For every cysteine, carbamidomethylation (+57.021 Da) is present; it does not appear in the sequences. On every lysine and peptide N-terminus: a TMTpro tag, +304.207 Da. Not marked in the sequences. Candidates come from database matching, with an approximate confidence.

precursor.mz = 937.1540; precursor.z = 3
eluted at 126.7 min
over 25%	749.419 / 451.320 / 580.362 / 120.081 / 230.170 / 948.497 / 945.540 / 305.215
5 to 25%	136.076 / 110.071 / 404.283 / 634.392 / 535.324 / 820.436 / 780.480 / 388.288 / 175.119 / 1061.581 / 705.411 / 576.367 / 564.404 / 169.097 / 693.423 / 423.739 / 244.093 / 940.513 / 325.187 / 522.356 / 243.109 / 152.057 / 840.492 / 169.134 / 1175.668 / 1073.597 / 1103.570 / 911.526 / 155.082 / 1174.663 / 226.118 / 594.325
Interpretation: VMVDPVQNLGDSFYCSIEK
ID confidence: 0.99
Modifications: only the fixed ones; Explained intensity: 58%; Cleavages seen: 11 of 18; From protein: FRAS1-related extracellular matrix protein 2 (FREM2, Q5SZK8); Location: 2898-2916; Order not shown by the fragments: P5-V6, N8-F13, S16-I17
Assignments:
451.32	y1 +K
580.36	y2 +E
780.48	y4 +SI
940.51	y5 +C
1103.57	y6 +Y
404.28	b1 +V
535.32	b2 +M
634.39	b3 +V
749.42	b4 +D
945.54	b6 +PV
1073.60	b7 +Q
243.11	QN internal
325.19	PVQ internal
120.08	imm(F)
136.08	imm(Y)
305.22	intact tag

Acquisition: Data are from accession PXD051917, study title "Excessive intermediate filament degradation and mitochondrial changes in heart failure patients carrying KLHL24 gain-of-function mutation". Material from Homo sapiens was analysed. Digest: trypsin. These are HCD spectra acquired on Orbitrap Exploris 480.